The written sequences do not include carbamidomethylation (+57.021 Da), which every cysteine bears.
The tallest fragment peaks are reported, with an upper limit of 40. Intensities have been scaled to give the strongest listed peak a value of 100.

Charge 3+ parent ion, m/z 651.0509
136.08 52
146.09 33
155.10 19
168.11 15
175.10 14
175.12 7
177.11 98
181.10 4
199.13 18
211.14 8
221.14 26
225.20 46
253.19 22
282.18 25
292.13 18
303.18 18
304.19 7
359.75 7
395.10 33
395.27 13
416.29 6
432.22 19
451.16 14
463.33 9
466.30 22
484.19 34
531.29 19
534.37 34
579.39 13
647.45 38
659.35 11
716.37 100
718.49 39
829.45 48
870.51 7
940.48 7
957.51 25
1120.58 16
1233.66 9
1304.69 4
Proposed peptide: [Delta:H(2)C(2)]-LLPLALALYQLGQVEGAR
Est. probability: 85%
PTMs: an acetaldehyde adduct on the N-terminus | Theoretical neutral mass: 1950.1302 Da | Intensity explained: 65% | Backbone bonds with an ion: 14 of 17 | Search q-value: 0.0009 | Taxon: Synechocystis sp. | Observed mass: 1950.131 Da | Residues whose order the peaks leave open: L1-L2, P3-L4, G16-A17
Assigned peaks:
136.08  imm Y
175.12  y(1)
211.14  LP internal
225.20  a(2)
253.19  b(2)
282.18  PLA internal
292.13  YQ internal
303.18  y(3)
395.27  LPLA internal
432.22  y(4)
463.33  b(4)
466.30  PLALA internal
531.29  y(5)
534.37  b(5)
579.39  PLALAL internal
647.45  b(6)
659.35  y(6)
716.37  y(7)
718.49  b(7)
829.45  y(8)
940.48  y(9)-17
957.51  y(9)
1120.58  y(10)
1233.66  y(11)
1304.69  y(12)

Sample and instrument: The sample was sourced from Synechocystis sp. PCC 6803 substr. GT-I. Sample details: strain: PCC 6803 substrain GT-I; material: cells; medium: BG-11; setting: turbidostat photobioreactor, artificial day-night light regime, 7% CO2. Digest: trypsin. Spectra were acquired by HCD fragmentation; the instrument was Q Exactive HF.